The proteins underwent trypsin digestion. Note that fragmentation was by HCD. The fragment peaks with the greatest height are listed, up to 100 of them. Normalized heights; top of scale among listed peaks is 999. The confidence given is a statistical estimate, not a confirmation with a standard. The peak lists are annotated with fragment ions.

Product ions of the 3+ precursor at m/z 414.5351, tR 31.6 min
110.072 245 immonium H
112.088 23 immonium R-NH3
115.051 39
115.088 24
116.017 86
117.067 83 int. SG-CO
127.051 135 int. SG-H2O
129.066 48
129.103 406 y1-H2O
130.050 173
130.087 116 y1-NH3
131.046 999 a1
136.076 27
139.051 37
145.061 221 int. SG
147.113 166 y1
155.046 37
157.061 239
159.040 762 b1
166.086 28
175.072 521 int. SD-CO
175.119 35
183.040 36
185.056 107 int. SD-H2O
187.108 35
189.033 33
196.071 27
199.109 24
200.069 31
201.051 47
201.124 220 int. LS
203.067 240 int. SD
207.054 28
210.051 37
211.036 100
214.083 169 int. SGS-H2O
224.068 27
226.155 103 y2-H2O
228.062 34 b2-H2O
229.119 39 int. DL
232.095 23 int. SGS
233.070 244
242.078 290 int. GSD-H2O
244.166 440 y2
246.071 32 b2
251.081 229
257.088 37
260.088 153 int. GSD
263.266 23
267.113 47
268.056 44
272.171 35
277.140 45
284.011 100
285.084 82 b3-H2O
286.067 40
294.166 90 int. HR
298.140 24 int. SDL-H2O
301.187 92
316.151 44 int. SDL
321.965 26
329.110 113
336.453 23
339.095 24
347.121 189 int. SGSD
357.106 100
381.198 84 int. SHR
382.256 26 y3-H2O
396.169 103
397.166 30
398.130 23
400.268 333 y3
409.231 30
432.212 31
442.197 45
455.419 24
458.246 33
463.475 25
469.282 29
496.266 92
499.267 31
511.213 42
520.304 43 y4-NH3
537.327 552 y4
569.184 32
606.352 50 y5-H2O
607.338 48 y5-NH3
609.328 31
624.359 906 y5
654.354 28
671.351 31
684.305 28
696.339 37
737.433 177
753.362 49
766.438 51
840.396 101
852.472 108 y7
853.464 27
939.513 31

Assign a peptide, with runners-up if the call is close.
(carb)-DSGSDLSHRPK [confident]

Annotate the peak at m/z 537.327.
The ion observed at m/z 537.327 is y4. It represents the last 4 residues (HRPK), charge 1+.

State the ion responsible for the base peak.
The ion a1 gives the peak at m/z 131.046; it corresponds to the first residue (D), charge 1+, minus CO.

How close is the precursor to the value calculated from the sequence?
Calc. m/z 414.5338, error +3.1 ppm.

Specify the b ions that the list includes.
b1 and b2.